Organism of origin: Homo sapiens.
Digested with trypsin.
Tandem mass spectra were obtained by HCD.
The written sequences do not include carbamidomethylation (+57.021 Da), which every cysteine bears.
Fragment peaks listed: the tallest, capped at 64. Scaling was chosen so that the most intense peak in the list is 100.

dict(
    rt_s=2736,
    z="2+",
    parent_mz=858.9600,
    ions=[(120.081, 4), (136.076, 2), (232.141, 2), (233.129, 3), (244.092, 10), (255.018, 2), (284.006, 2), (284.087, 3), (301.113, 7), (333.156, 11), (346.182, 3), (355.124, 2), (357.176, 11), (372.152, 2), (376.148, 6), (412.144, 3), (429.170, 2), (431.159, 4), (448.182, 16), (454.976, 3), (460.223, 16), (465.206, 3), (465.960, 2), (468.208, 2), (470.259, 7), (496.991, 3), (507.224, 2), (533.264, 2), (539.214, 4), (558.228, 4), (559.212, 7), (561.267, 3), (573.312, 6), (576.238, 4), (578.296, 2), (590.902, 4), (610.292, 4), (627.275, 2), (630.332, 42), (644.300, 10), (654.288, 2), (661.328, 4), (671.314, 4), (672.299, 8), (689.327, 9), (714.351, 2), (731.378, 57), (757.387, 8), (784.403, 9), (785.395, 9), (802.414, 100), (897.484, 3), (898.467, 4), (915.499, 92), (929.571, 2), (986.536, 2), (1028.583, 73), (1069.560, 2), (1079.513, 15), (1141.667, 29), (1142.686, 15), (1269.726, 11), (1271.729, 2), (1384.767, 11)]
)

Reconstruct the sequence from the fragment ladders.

The precursor ion at m/z 858.9600 carries charge 2+, so its neutral mass is 1715.905 Da.

Reading the y ions from the C-terminus, with water plus a proton (19.018) as the start:
y2 232.141: +213.123 = a mass that would fit G + R, or N + V
y3 346.182: +114.041 = N
y4 460.223: +114.041 = N
y5 573.312: +113.089 = L/I
y6 630.332: +57.020 = G
y7 731.378: +101.046 = T
y ion 1028.583: +297.205 = a gap that this step does not resolve
y ion 1141.667: +113.084 = L/I
y ion 1269.726: +128.059 = Q
y ion 1384.767: +115.041 = D
Going from the last y ion to the whole peptide (MH+): 332.15 = a gap that this step does not resolve

The b ions, taken from the N-terminus, build up from a proton (1.007):
b ion 333.156: +332.149 = a gap that this step does not resolve
b ion 448.182: +115.026 = D
b ion 576.238: +128.056 = Q
b ion 689.327: +113.089 = L/I
b ion 802.414: +113.087 = L/I
b ion 915.499: +113.085 = L/I
b ion 986.536: +71.037 = A

Together the steps give (332.149 Da)DQLLLATGLNN(213.123 Da), with each open stretch written as its mass. I and L are not distinguished.

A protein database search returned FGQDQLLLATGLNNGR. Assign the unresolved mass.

FGQ weighs 332.148, for the gap of 332.149.
GR weighs 213.123, for the gap of 213.123.
The peptide's calculated mass is 1715.895 Da.

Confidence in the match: 90%
Identified fragments:
ion	m/z
F immonium	120.081
y2	232.141
int(QD)	244.092
int(GQD)	301.113
b3	333.156
y3	346.182
int(DQL)	357.176
int(QDQ)	372.152
int(GQDQ)	429.170
b4-NH3	431.159
b4	448.182
y4	460.223
int(DQLL)	470.259
b5-H2O	558.228
b5-NH3	559.212
y5	573.312
b5	576.238
y6	630.332
a6	661.328
b6-H2O	671.314
b6-NH3	672.299
b6	689.327
y7-NH3	714.351
y7	731.378
b7-H2O	784.403
b7-NH3	785.395
b7	802.414
b8-H2O	897.484
b8-NH3	898.467
b8	915.499
b9	986.536
y10	1028.583
b10-H2O	1069.560
y11	1141.667
y12	1269.726
y13	1384.767